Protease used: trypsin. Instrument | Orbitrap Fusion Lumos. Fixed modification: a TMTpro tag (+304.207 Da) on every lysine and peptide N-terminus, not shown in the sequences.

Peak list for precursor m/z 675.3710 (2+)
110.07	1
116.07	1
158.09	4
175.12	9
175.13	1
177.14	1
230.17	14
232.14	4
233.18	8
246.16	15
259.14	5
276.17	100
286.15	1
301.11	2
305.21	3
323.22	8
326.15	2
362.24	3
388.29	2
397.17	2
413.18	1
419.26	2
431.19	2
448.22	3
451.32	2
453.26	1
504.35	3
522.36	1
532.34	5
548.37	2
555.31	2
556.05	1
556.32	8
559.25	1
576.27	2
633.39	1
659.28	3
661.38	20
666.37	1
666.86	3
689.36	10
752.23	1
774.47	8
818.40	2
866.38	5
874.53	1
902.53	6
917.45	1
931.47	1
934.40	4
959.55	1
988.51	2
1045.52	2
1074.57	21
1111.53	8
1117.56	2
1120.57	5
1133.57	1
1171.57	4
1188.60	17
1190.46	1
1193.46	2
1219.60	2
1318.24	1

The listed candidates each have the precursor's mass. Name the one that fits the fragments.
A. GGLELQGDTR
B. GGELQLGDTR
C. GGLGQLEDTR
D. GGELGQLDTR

Result: A, GGLELQGDTR.

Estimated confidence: firm
Peak labels:
158.09: y1-NH3
175.12: y1
259.14: y2-NH3
276.17: y2
301.11: QGD internal
305.21: cleaved tag
362.24: b1
419.26: b2
431.19: y4-NH3
448.22: y4
504.35: a3
532.34: b3
559.25: y5-NH3
576.27: y5
633.39: a4
661.38: b4
666.37: parent-H2O^2
666.86: parent-NH3^2
689.36: y6
774.47: b5
818.40: y7
874.53: a6
902.53: b6
959.55: b7
988.51: y9
1074.57: b8